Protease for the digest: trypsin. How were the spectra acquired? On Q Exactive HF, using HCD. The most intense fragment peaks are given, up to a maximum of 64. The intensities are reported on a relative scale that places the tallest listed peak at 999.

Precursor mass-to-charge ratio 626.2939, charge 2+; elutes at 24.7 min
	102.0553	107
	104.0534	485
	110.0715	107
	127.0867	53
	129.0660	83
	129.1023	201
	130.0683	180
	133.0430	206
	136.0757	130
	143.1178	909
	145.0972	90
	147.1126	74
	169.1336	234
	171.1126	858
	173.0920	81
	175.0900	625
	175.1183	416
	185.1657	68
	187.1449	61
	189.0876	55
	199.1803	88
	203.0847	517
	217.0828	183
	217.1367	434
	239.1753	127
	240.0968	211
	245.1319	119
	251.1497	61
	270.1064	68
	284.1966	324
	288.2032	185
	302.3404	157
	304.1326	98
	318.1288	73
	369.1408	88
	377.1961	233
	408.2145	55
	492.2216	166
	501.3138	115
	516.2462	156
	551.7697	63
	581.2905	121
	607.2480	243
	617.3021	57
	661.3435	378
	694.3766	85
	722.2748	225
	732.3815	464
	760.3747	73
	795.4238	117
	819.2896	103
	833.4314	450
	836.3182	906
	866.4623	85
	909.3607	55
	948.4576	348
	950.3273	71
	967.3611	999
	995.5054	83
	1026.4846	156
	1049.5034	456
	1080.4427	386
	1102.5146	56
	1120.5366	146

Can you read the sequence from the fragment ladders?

The neutral mass of the precursor (m/z 626.2939, 2+) is 1250.573 Da.

y series, reading in from the C-terminus, initial value water plus a proton (19.018):
y1 175.1183: +156.1005 = R
y2 288.2032: +113.0849 = L/I
y4 501.3138: +213.1106 = a gap that may be G + R, or N + V (this step gives no order)
y5 661.3435: +160.0297 = C(+57.02)
y6 732.3815: +71.0380 = A
y7 833.4314: +101.0499 = T
y8 948.4576: +115.0262 = D
y9 1049.5034: +101.0458 = T
y10 1120.5366: +71.0332 = A
Final y -> MH+: 131.04 = M

b ions, from the N-terminus, starting at a proton (1.007):
b2 203.0847: +202.0774 = a gap that may be A + M, or D + S, or T + T (this step gives no order)
b3 304.1326: +101.0479 = T

Result: MATDTAC[Carbamidomethyl]<213.1106>LR, incomplete where a mass is shown. Leu and Ile weigh the same, so both are written L.

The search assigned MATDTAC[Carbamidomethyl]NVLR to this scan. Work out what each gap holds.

Gap 213.1106 -> NV (213.111)
Peptide mass: 1250.575 Da (calculated).

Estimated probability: 99%
Marked peaks: 104.0534 (immonium M); 133.0430 (immonium C(cam)); 175.0900 (a2); 175.1183 (y1); 203.0847 (b2); 288.2032 (y2); 304.1326 (b3); 318.1288 (int. TDT); 408.2145 (y7-H2O++); 501.3138 (y4); 516.2462 (y9-H2O++); 551.7697 (y10-H2O++); 661.3435 (y5); 732.3815 (y6); 833.4314 (y7); 948.4576 (y8); 1049.5034 (y9); 1120.5366 (y10)
Probably co-isolated: AVIMNDDDMAR, 2+, precursor 625.78. Ions: 171.1126 (b2); 284.1966 (b3); 377.1961 (y3); 492.2216 (y4); 607.2480 (y5); 722.2748 (y6); 836.3182 (y7); 967.3611 (y8); 1080.4427 (y9)